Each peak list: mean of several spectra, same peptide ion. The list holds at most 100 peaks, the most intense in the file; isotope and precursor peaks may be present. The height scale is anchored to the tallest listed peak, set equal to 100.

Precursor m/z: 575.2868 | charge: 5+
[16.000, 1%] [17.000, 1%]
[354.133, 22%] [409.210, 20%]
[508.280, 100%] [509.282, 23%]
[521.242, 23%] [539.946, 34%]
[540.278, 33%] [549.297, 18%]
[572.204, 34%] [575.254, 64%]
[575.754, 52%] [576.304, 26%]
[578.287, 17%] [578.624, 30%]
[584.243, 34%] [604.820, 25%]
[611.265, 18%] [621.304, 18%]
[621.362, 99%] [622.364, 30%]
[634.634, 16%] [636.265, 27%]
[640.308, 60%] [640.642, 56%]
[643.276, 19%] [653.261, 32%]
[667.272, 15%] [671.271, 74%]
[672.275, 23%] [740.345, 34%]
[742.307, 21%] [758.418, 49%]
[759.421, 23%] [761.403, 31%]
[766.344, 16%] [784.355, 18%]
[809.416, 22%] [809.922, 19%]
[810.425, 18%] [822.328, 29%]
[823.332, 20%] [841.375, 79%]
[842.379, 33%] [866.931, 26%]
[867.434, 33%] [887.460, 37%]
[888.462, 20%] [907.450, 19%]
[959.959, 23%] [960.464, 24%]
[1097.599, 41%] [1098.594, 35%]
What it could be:
  VMTHDSIGLGEDGPTHQPIEHLVSFR: 0.99
Mods: none
Elemental formula: C125H194N36O40S
Monoisotopic mass: 2871.3974 Da
Intensity explained: 75%
Bond coverage: 14 of 25
Protein match: Transketolase, chloroplastic (Q7SIC9)
Annotated peaks: 409.210 is y(3) | 508.280 is y(4) | 621.362 is y(5) | 758.418 is y(6) | 887.460 is y(7) | 1097.599 is y(9) | 549.297 is y(9)²⁺ | 809.416 is y(14)²⁺ | 539.946 is y(14)³⁺ | 866.931 is y(15)²⁺ | 578.287 is y(15)³⁺ | 621.304 is y(16)³⁺ | 959.959 is y(17)²⁺ | 640.308 is y(17)³⁺ | 584.243 is b(5) | 671.271 is b(6) | 784.355 is b(7) | 841.375 is b(8) | 604.820 is y(10)-NH3²⁺ | 653.261 is b(6)-H2O | 766.344 is b(7)-H2O | 643.276 is a(6) | 354.133 is THD internal | 509.282 is y(4) iso1 | 540.278 is y(14)³⁺ iso1 | 578.624 is y(15)³⁺ iso1 | 622.364 is y(5) iso1 | 640.642 is y(17)³⁺ iso1 | 672.275 is b(6) iso1 | 759.421 is y(6) iso1 | 809.922 is y(14)²⁺ iso1 | 810.425 is y(14)²⁺ iso2 | 842.379 is b(8) iso1 | 867.434 is y(15)²⁺ iso1 | 888.462 is y(7) iso1 | 960.464 is y(17)²⁺ iso1 | 1098.594 is y(9) iso1

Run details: Derived from Zea mays. Spectra were acquired by CID fragmentation.